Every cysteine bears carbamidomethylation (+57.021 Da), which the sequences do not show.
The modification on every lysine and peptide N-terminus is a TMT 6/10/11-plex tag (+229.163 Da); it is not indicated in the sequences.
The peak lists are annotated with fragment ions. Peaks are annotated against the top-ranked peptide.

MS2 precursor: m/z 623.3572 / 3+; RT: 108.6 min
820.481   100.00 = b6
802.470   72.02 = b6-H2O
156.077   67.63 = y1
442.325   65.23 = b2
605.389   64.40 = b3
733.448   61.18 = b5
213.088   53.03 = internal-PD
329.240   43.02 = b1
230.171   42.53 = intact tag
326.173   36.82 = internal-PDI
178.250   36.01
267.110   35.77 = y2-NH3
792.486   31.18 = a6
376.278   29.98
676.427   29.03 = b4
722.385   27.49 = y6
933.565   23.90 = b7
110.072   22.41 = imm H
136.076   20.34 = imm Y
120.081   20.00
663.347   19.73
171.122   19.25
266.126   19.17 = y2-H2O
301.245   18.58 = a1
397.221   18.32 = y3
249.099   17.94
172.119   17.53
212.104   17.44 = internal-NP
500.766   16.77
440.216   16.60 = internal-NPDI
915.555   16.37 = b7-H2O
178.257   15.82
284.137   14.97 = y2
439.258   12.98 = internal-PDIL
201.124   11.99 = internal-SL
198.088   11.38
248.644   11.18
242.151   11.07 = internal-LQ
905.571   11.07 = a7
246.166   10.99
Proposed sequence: VIYAGSLVNPDILQH
Probability: 99%
Mods: only the fixed ones | Intensity explained: 81% | Bond coverage: 11 of 14 | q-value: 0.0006 | Protein's organism: Desulfitobacterium hafniense | Measured neutral mass: 1867.050 Da | Specificity: one end was not made by the enzyme | Residues whose order the peaks leave open: V8-N9, P10-I12

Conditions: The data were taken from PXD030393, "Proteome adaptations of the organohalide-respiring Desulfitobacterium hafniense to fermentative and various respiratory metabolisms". Sample: Desulfitobacterium hafniense DCB-2. The sample: strain: DCB-2; material: cells; extract: OFF-Gel peptide fraction; fraction: 02. Proteins were digested with trypsin. The instrument was Orbitrap Fusion Lumos, and the fragmentation method was HCD.